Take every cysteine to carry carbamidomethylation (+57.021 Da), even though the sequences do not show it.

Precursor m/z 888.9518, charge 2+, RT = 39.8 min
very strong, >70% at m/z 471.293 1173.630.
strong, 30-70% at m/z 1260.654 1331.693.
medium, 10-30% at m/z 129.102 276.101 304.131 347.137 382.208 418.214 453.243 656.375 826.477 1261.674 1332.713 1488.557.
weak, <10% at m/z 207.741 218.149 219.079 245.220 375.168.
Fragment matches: a2 = 129.102, y2 = 218.149, internal-M(ox)A = 219.079, internal-GM(ox)A = 276.101, b3 = 304.131, internal-GM(ox)AA = 347.137, b4 = 375.168, b5-CH4SO = 382.208, b6-CH4SO = 453.243, y5 = 471.293, y7 = 656.375, y9 = 826.477, y12 = 1173.630, y13 = 1260.654, y14 = 1331.693
Call: VGM(ox)AAASPSYGLGQPGVAK
Probability: 99%
Modified residues: oxidation on M3
Chemical formula: C77H125N21O25S
Theoretical neutral mass: 1775.8876 Da
Precursor mass error: +0.8 ppm
Explained intensity: 86%
Cleavages seen: 9 of 18
From protein: Uncharacterized protein (PANT1444_LOCUS762, A0A7S0DZC7)
Protein positions: 187-205
Measured neutral mass: 1775.889 Da
Order not shown by the fragments: V1-M3, P8-Y10, G11-L12, G13-Q14, P15-V17, A18-K19

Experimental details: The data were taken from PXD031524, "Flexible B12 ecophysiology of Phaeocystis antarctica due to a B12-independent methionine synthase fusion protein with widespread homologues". The material is from Phaeocystis antarctica. Cleaved with trypsin. Data were collected on Q Exactive.